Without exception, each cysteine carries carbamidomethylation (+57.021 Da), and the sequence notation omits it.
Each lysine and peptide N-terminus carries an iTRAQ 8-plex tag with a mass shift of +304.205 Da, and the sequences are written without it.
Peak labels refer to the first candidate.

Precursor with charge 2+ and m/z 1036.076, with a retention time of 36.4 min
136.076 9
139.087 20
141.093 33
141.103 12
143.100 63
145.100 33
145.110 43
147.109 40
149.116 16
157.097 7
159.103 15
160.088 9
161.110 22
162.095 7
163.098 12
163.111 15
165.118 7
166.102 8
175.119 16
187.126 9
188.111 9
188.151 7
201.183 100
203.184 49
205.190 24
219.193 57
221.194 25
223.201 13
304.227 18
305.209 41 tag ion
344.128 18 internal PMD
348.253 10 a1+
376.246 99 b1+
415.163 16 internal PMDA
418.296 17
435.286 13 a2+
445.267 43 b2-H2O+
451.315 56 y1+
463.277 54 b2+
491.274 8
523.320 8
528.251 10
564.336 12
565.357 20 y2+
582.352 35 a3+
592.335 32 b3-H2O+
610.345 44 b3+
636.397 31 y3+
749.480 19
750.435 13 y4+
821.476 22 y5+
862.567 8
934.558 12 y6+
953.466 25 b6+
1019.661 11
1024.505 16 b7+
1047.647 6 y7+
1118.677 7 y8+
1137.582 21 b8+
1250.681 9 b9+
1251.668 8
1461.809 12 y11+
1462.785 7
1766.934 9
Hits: {"ASFPMDALIANANK": "99%"}
Modifications: only the fixed ones
Chemical formula: C78[13C]14H151N23[15N]2O26S
Bond coverage: 11 of 13
Precursor neutral mass: 2070.137 Da
Stretches of unproven order: P4-D6

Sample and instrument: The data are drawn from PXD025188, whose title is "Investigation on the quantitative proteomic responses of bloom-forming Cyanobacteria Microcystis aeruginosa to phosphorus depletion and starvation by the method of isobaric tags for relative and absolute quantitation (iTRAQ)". The sample comes from Microcystis aeruginosa. The study asks how phosphorus limitation changes the proteome of the bloom-forming cyanobacterium Microcystis aeruginosa FACHB-905 and its microcystin production. Cultures were grown for 7 days at 5.4, 0.054 or 0 mg/L phosphorus, and biological replicates were combined in one 8-plex iTRAQ experiment. The runs are the 15 SCX fractions of that single labelled mixture. Recorded for this sample: strain: FACHB-905; material: cells; medium: BG-11 with varied phosphorus; time: 7 days; mixed conditions: phosphorus 5.4 mg/L (2 replicates), 0.054 mg/L (3 replicates), 0 mg/L (3 replicates); fraction: SCX fraction 5. Peptides were generated by digestion with trypsin. Mass spectrometer Q Exactive HF, fragmentation HCD.